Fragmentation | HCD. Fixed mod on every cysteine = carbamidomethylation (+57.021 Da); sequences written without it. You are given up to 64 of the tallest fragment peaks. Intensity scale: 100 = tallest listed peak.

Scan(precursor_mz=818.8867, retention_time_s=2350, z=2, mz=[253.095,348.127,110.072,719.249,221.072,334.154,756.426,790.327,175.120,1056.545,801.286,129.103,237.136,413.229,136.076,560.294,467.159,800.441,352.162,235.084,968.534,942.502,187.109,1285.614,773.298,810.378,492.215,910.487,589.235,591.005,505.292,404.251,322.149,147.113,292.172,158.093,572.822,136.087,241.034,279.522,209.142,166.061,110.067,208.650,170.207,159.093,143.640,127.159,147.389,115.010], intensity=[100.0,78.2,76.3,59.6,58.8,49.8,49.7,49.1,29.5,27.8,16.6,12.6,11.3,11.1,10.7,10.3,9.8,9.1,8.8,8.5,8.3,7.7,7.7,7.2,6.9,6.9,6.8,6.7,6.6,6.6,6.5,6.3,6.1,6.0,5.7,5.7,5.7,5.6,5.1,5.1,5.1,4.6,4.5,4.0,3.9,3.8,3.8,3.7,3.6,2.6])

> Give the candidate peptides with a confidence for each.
{"HDVNDNWPVFTHR": "99%"}

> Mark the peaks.
b2: 253.095
imm(H): 110.072
b3-H2O: 334.154
y6: 756.426
y1: 175.120
y8: 1056.545
y3: 413.229
y4: 560.294
b3: 352.162
b2-H2O: 235.084
y7: 942.502
y10: 1285.614
precursor-NH3^2: 810.378
y1-NH3: 158.093
imm(W): 159.093